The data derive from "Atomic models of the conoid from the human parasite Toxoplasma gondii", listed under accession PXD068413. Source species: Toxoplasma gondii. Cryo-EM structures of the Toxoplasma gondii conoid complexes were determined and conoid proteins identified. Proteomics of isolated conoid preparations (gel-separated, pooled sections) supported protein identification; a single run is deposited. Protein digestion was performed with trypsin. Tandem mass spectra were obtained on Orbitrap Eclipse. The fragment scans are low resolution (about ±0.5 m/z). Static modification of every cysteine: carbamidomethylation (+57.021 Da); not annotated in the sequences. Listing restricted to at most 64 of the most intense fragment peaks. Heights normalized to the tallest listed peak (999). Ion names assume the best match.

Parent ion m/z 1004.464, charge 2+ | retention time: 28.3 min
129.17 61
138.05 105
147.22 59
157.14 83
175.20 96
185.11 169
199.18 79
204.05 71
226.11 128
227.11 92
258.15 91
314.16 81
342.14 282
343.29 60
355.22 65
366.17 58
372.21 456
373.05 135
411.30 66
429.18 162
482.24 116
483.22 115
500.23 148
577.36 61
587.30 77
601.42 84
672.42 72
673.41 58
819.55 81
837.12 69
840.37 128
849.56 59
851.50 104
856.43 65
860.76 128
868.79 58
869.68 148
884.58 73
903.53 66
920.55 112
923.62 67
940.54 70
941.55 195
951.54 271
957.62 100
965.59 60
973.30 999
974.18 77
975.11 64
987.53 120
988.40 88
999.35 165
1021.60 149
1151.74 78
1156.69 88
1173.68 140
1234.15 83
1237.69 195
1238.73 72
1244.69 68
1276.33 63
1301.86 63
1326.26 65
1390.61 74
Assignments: 147.22 y1; 372.21 y3; 500.23 y4; 601.42 y5; 819.55 y7; 920.55 y8; 1021.60 y9; 1237.69 y11; 185.11 b2; 987.53 b10; 129.17 y1-H2O; 258.15 y2-NH3; 355.22 y3-NH3; 840.37 b9-H2O; 1390.61 b14-NH3; 157.14 a2; 373.05 y3 isotope; 988.40 b10 isotope; 1238.73 y11 isotope
Top candidate: LASPEDSASETTM[+15.9949]ATQPQK (prob. 99%)
Bond coverage: 9 of 18; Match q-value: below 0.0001; Organism: Toxoplasma gondii; Observed mass: 2006.913 Da; Order not fixed by the main ion series: L1-A2, S3-A8, S9-E10, M13-A14, P17-Q18